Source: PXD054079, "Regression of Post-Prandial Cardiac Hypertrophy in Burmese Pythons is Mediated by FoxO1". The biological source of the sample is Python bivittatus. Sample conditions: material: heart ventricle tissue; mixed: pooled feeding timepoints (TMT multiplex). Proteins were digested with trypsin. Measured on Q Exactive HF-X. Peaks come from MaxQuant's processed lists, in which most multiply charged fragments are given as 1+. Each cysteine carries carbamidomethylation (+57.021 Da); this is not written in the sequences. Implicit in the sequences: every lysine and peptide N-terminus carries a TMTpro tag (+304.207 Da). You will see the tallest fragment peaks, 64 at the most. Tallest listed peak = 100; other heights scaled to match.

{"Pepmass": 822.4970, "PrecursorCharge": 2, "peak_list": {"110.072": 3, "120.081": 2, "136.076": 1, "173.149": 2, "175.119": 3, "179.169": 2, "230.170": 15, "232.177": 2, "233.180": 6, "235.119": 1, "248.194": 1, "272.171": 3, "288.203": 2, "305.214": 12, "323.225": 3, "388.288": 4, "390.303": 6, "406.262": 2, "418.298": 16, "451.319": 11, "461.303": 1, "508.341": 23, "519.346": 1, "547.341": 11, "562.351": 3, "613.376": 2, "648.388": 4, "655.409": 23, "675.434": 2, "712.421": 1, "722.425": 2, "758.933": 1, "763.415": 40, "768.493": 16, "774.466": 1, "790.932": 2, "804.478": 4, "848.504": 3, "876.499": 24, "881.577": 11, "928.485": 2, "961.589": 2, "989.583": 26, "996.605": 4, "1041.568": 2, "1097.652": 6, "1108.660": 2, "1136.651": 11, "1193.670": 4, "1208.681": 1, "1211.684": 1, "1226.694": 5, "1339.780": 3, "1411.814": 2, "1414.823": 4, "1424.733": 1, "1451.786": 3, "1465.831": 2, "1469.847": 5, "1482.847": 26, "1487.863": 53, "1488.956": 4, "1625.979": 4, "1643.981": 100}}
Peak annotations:
120.081: imm F
305.214: intact tag
390.303: a1+
418.298: b1+
451.319: y1+
508.341: y2+
519.346: a2+
547.341: b2+
648.388: b3+
655.409: y3+
763.415: b4+
768.493: y4+
848.504: a5+
876.499: b5+
881.577: y5+
961.589: a6+
989.583: b6+
996.605: y6+
1097.652: y7+
1108.660: a7+
1136.651: b7+
1193.670: b8+
1208.681: y8-H2O+
1226.694: y8+
1643.981: parent+
Matches:
* LETDILFGK [almost certain]
Elemental formula: C64[13C]14H128N12[15N]4O21 | Theoretical neutral mass: 1642.9791 Da | Precursor error: +0.2 ppm | Explained intensity: 67% | Backbone bonds with an ion: 8 of 8 | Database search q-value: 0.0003 | Source protein: Chronophin (SH3BP1, A0A9F5IHP8) | Protein positions: 957-965 | Organism: Python bivittatus | Observed mass: 1642.979 Da